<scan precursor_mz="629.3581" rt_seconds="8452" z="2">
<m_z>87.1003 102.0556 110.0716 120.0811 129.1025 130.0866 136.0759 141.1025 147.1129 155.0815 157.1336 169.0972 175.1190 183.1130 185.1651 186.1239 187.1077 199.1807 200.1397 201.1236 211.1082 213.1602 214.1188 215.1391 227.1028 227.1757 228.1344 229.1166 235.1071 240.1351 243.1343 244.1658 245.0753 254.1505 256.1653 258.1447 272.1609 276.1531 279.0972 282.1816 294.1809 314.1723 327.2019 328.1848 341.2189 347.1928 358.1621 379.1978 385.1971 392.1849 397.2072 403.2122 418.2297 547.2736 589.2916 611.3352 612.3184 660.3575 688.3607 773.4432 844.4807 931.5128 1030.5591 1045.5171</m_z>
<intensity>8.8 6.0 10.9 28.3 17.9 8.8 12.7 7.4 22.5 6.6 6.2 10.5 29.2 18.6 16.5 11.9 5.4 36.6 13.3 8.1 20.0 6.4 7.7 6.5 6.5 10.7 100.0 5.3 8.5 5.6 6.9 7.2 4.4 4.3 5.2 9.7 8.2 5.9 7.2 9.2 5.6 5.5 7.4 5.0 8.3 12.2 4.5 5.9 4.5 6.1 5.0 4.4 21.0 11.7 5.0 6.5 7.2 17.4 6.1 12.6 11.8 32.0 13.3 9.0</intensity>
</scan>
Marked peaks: Imm-E 102.0556, y1-H2O 129.1025, y1-NH3 130.0866, y1 147.1129, internal VS-H2O 169.0972, internal NV-CO 186.1239, internal VS 187.1077, internal IL-CO 199.1807, a2 200.1397, b2-NH3 211.1082, internal NV 214.1188, internal LE-CO 215.1391, internal IL 227.1757, b2 228.1344, internal LE 243.1343, internal SAI-H2O 254.1505, y2-H2O 258.1447, internal SAI 272.1609, y2 276.1531, internal LEA 314.1723, b3 327.2019, y3 347.1928, b4-NH3 397.2072, y4 418.2297, y5 547.2736, y6 660.3575, y7 773.4432, y8 844.4807, y9 931.5128
Suggested sequence: LNVSAILEAAEK
Certainty: very strong, 99%
Mods: none
Monoisotopic mass: 1256.6976 Da
Error: +3.2 ppm
Intensity explained: 59%
Species: Caenorhabditis elegans

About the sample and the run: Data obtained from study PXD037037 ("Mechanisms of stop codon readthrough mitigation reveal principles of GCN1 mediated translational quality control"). Species listed for the study: Caenorhabditis elegans and Homo sapiens. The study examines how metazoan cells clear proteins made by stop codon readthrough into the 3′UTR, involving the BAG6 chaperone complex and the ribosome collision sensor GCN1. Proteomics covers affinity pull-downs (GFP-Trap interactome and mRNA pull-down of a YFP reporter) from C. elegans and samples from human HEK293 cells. Digestion: trypsin. Instrument used: Q Exactive HF. Fragmentation used: HCD.